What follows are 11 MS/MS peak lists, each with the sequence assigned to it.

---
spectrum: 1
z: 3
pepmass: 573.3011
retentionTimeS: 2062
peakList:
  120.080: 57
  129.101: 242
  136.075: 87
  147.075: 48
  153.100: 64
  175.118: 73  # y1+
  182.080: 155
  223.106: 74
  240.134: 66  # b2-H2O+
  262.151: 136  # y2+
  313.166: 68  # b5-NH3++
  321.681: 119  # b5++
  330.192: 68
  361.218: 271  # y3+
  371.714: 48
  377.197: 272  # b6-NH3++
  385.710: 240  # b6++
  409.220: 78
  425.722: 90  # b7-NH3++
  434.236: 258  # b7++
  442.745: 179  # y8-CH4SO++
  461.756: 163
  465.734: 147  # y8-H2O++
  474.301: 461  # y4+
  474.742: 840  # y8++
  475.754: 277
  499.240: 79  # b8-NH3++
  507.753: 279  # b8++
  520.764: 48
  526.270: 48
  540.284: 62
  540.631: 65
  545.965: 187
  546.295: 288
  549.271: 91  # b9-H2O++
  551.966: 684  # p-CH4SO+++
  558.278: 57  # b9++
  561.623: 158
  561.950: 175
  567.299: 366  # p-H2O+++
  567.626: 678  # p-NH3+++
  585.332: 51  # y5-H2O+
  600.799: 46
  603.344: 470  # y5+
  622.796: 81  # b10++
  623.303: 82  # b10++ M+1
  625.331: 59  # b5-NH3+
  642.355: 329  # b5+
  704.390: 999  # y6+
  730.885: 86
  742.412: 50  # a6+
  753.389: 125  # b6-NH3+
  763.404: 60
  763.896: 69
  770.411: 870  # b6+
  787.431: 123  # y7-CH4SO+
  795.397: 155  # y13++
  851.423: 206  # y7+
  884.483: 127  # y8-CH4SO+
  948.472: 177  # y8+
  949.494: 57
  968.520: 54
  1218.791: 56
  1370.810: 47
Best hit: KERLDQPM[Oxidation]TEIVSR - confident, 99%
Intensity explained: 77%; Observed mass: 1716.881 Da; Residues whose order the peaks leave open: E2-D5

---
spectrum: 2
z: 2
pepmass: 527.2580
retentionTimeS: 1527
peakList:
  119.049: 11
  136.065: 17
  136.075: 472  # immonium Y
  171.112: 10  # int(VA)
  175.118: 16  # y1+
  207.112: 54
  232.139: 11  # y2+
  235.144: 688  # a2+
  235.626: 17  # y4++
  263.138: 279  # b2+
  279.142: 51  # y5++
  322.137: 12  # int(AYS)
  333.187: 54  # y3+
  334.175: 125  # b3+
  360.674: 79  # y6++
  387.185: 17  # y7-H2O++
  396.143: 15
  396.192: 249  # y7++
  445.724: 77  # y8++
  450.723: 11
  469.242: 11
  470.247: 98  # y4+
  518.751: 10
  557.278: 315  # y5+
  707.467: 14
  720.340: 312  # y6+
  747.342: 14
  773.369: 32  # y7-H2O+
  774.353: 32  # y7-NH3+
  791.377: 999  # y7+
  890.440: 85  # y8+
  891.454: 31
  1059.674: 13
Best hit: YVAYSHTGR - confident, 99%
Intensity explained: 95%; Observed mass: 1052.501 Da; Residues whose order the peaks leave open: none

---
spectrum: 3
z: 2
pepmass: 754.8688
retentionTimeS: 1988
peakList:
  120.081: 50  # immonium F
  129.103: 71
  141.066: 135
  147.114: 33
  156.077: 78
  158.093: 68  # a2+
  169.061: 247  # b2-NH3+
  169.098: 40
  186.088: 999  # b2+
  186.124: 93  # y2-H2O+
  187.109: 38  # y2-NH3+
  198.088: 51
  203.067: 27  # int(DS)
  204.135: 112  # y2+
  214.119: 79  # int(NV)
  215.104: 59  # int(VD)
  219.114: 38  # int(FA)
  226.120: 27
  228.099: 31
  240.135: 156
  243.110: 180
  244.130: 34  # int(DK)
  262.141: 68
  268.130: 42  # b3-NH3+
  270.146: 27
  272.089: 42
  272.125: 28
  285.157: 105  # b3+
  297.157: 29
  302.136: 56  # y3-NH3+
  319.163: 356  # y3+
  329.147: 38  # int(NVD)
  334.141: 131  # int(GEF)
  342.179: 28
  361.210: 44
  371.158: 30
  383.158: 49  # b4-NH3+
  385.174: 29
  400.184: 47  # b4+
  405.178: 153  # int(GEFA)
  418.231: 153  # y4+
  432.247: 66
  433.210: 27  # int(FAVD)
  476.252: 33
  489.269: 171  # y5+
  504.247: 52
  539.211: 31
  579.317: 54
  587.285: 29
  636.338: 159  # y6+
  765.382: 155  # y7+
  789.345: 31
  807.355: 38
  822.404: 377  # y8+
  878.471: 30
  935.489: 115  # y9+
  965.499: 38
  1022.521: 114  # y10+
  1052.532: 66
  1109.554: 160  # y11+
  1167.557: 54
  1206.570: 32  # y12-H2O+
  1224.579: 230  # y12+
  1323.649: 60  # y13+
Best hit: ANVDSSIGEFAVDKG - confident, 99%
Intensity explained: 74%; Observed mass: 1507.723 Da; Residues whose order the peaks leave open: A1-N2, K14-G15

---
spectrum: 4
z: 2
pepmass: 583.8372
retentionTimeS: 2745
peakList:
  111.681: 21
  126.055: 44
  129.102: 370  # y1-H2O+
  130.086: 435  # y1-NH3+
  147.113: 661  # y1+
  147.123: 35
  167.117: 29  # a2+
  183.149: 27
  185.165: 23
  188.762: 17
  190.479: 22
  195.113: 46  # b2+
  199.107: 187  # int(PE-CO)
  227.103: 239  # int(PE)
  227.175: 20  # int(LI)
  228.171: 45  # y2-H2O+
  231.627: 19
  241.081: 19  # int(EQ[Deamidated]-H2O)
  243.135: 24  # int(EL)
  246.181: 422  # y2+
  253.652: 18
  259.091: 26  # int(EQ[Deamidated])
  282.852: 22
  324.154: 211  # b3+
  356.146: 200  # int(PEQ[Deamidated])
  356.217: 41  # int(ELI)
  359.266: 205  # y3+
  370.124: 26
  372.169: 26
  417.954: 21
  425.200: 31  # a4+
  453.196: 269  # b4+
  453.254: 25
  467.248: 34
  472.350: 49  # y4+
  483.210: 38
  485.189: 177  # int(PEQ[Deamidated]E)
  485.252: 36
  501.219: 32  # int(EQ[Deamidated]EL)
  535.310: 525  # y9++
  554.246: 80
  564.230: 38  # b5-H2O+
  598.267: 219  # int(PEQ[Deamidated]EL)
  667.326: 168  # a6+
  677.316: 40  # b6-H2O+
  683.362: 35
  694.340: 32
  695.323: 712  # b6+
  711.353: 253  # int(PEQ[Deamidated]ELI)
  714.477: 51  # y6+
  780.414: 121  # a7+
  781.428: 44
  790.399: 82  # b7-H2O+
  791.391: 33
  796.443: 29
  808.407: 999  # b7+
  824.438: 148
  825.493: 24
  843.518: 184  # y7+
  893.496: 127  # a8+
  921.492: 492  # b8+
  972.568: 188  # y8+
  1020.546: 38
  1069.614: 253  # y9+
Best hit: PPEQ[Deamidated]ELILVK - confident, 99%
Intensity explained: 90%; Observed mass: 1165.660 Da; Residues whose order the peaks leave open: E5-L6

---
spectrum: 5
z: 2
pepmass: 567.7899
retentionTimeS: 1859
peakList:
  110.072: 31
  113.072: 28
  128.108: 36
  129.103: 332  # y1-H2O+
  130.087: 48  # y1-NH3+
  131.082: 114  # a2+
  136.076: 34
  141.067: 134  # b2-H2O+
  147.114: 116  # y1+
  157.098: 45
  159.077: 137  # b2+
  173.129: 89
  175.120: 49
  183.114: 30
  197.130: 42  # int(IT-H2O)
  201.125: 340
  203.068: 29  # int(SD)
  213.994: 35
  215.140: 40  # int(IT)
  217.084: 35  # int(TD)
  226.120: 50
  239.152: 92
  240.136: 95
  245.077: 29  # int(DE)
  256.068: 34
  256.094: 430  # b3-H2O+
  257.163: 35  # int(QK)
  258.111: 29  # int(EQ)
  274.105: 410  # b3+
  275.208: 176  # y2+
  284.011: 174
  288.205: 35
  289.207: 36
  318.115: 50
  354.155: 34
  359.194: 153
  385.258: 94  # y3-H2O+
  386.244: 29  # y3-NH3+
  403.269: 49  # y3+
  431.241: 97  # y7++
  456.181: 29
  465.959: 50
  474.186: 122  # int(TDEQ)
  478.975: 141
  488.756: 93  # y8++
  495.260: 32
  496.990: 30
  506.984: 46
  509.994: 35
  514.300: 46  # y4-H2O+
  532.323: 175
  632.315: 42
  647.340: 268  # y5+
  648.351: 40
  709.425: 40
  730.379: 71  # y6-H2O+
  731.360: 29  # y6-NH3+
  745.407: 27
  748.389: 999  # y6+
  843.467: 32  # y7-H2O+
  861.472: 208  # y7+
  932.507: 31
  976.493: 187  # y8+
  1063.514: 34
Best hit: ASDITDEQKK - confident, 99%
Intensity explained: 67%; Observed mass: 1133.565 Da; Residues whose order the peaks leave open: A1-S2, D6-E7

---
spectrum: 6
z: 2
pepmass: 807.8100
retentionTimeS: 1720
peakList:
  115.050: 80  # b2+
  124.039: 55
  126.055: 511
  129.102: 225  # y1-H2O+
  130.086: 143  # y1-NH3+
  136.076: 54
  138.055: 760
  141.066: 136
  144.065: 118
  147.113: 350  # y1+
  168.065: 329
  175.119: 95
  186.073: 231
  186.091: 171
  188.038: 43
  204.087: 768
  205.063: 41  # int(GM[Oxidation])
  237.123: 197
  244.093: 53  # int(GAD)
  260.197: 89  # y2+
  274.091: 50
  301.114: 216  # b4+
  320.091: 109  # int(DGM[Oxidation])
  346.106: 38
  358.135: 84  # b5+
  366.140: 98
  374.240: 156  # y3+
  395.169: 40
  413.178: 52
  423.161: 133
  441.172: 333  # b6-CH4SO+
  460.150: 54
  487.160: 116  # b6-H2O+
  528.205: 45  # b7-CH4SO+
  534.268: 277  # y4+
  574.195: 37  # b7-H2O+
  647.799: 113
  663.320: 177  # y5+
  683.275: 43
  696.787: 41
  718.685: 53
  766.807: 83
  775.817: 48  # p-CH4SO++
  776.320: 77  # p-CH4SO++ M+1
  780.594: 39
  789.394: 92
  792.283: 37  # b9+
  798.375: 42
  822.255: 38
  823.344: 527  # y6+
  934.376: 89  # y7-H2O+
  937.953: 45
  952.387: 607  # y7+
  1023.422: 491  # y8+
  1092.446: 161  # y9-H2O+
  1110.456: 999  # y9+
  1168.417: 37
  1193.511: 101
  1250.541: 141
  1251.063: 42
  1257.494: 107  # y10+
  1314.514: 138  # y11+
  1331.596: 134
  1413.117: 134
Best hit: GGADGM[Oxidation]SAEC[Carbamidomethyl]EC[Carbamidomethyl]NIK - confident, 99%
Intensity explained: 53%; Observed mass: 1613.605 Da; Residues whose order the peaks leave open: A3-D4

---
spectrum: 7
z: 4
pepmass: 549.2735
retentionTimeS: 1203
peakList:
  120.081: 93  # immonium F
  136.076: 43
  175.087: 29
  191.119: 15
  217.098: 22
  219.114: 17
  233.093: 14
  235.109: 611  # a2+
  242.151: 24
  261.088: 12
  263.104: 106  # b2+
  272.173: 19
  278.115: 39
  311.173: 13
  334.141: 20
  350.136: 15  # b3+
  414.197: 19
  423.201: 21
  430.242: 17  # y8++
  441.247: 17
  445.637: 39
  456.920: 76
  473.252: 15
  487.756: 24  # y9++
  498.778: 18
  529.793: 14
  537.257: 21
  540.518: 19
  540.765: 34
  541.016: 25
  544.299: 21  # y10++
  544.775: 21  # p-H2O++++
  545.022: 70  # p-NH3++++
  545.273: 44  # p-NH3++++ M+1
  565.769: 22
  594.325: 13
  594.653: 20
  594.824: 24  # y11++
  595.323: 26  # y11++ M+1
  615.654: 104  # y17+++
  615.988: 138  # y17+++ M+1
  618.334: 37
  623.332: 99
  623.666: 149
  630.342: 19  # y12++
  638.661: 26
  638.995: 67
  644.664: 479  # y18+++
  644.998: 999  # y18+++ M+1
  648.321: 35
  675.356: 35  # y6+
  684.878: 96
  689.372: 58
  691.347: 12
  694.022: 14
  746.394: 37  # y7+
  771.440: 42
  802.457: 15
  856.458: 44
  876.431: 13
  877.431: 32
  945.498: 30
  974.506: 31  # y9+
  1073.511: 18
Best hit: DFSGRPQM[Oxidation]ATLDIASNNRKG - fairly confident, 90%
Intensity explained: 67%; Observed mass: 2193.065 Da; Residues whose order the peaks leave open: D1-F2, G4-M8, S15-G20

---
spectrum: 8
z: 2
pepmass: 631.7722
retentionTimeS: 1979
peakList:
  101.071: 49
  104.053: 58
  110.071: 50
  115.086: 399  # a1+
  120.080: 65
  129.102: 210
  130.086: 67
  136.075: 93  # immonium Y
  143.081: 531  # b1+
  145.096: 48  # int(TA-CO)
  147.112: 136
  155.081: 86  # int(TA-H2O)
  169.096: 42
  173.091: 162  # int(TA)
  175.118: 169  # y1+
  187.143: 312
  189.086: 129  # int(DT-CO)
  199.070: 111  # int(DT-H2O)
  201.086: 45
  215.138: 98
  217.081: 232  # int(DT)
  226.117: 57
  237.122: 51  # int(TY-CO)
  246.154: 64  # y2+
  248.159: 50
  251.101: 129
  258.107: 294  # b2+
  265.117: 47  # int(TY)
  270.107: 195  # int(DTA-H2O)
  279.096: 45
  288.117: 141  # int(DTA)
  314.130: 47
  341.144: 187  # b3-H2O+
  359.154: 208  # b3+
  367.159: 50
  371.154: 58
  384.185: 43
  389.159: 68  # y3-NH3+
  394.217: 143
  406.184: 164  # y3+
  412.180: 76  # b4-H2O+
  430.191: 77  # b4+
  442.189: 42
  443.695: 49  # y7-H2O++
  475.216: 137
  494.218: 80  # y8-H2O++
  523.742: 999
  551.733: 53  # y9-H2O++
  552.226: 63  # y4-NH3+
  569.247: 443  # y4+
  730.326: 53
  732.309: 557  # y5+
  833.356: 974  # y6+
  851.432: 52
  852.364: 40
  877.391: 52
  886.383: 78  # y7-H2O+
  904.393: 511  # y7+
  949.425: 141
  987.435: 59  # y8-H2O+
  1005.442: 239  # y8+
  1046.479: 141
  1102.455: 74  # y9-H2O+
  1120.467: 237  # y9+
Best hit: [Carbamyl]-VDTATYYC[Carbamidomethyl]AR - fairly confident, 90%
Intensity explained: 67%; Observed mass: 1261.530 Da; Residues whose order the peaks leave open: none

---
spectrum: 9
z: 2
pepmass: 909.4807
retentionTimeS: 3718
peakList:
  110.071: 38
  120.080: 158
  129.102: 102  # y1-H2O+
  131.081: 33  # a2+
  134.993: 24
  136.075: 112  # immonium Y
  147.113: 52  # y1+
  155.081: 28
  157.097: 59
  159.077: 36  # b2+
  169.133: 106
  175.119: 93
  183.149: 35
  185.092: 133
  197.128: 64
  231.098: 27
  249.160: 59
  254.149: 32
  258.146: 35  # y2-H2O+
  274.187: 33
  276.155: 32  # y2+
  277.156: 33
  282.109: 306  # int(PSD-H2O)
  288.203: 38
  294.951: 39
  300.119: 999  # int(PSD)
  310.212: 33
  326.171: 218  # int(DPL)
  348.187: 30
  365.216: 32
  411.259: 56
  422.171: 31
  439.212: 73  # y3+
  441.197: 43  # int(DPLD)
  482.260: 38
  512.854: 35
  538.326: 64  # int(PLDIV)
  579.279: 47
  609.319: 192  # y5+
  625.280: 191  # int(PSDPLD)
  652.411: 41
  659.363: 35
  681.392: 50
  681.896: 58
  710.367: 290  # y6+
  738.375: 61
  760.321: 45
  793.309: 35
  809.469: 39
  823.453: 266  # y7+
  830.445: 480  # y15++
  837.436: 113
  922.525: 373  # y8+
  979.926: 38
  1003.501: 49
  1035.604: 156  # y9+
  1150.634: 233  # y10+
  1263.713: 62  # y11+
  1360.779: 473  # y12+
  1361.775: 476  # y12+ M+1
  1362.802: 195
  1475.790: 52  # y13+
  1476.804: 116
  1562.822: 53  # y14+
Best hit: SAPSDPLDIVITGLYEK - confident, 99%
Intensity explained: 71%; Observed mass: 1816.947 Da; Residues whose order the peaks leave open: S1-A2, G13-L14

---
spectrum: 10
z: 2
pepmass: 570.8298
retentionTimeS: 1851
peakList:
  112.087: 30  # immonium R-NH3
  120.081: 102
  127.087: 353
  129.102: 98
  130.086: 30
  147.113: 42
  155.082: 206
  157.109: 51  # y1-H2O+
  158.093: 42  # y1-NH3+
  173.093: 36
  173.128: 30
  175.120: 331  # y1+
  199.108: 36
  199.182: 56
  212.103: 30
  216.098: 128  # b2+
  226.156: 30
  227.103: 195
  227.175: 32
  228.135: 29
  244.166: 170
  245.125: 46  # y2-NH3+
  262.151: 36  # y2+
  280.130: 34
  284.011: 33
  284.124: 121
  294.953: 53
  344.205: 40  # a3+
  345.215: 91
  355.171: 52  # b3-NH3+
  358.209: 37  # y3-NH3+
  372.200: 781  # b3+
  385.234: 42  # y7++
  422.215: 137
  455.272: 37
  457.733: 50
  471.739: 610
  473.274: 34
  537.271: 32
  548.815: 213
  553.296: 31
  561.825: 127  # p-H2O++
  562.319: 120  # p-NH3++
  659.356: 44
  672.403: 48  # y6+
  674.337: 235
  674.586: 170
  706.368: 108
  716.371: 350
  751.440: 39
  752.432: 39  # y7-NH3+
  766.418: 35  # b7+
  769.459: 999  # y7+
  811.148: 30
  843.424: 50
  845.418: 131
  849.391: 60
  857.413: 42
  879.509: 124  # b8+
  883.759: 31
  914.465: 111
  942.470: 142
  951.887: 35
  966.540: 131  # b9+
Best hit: TNRPPLSLSR - fairly confident, 85% or none of these - doubtful, 15%
Intensity explained: 42%; Observed mass: 1139.645 Da; Residues whose order the peaks leave open: T1-N2, P5-S7

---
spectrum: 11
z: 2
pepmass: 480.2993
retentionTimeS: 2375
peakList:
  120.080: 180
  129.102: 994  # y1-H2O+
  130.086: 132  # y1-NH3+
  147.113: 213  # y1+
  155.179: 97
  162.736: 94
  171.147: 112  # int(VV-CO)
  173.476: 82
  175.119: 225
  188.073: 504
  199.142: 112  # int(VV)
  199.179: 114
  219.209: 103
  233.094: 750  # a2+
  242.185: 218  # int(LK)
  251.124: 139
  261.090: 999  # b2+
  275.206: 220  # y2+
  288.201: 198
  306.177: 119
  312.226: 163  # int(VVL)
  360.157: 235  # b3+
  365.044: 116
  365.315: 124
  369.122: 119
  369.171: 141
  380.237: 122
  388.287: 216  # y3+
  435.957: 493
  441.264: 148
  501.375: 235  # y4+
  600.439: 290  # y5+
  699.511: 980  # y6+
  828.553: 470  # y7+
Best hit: MEVVLLKK - confident, 99%
Intensity explained: 67%; Observed mass: 958.584 Da; Residues whose order the peaks leave open: none

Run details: Sample from Homo sapiens. Fragmentation was carried out by HCD.